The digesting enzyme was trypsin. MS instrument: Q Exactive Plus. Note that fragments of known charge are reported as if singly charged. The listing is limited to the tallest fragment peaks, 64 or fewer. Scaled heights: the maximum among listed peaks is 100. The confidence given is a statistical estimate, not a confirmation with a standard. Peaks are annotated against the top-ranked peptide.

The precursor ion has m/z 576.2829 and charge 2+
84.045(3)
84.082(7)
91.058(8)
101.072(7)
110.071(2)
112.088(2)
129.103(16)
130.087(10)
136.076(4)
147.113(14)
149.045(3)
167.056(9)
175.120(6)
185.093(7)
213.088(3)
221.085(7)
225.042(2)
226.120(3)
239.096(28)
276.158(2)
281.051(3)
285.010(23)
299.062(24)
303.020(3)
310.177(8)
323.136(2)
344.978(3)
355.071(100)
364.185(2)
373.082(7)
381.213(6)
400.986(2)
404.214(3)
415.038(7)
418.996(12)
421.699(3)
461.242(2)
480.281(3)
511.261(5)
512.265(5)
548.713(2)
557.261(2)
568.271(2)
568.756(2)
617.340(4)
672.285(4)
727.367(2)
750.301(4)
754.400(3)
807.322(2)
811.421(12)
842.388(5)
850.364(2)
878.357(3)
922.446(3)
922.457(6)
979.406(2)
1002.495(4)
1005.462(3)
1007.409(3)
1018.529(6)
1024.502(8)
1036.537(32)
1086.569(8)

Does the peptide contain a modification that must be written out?
The answer is no.

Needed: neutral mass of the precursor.
Take the m/z, subtract 1.00728, multiply what remains by 2, and you get 1150.551 Da.

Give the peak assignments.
{"Q-NH3 immonium": 84.045, "K-NH3 immonium": 84.082, "Q immonium": 101.072, "H immonium": 110.071, "y(1)-H2O+": 129.103, "y(1)-NH3+": 130.087, "Y immonium": 136.076, "y(1)+": 147.113, "a(2)+": 185.093, "b(2)+": 213.088, "y(2)+": 310.177, "b(3)-H2O+": 323.136, "y(3)-NH3+": 364.185, "y(3)+": 381.213, "b(8)++": 421.699, "y(4)+": 480.281, "int(PQGHH)": 557.261, "y(5)+": 617.340, "b(6)+": 672.285, "y(6)+": 754.400, "y(7)+": 811.421, "b(8)+": 842.388, "y(8)-NH3+": 922.457, "b(9)+": 1005.462, "y(9)+": 1036.537}

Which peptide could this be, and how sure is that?
DPQGHHVAYK, very high

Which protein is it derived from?
Dimethylsulfoxide reductase subunit A (dmsA, A0A7H8UIQ9), residues 623 to 632 (other genes whose proteins hold it: 2).

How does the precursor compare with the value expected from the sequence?
Referenced to the computed m/z of 576.2833, the error is -0.6 ppm.